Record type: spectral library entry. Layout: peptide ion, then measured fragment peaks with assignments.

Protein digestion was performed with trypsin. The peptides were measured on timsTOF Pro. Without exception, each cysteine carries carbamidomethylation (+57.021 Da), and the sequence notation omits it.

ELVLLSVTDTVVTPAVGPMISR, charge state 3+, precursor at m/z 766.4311
324.186 37 b3-18
427.288 28 a4
437.276 77 b4-18
455.283 96 b4
492.274 43
504.230 37
514.782 124 y10^2
516.269 35
527.295 46
542.323 71
568.372 57 b5
576.825 61
599.303 43
603.323 99 y5
643.328 28 y6-17
646.013 32
655.405 36 b6
660.224 29
660.349 343 y6
671.375 31
675.908 32
677.337 35
702.364 57
736.455 59 b7-18
759.414 199 y7
759.447 37
804.421 37
828.397 30
829.458 43
830.452 149 y8
837.498 42 b8-18
854.513 33
901.435 88
927.503 999 y9
950.106 36
1028.557 109 y10
1053.614 36
1071.589 58 b10
1127.622 36 y11
1128.623 48 y11 13C
Chance of being right: 99%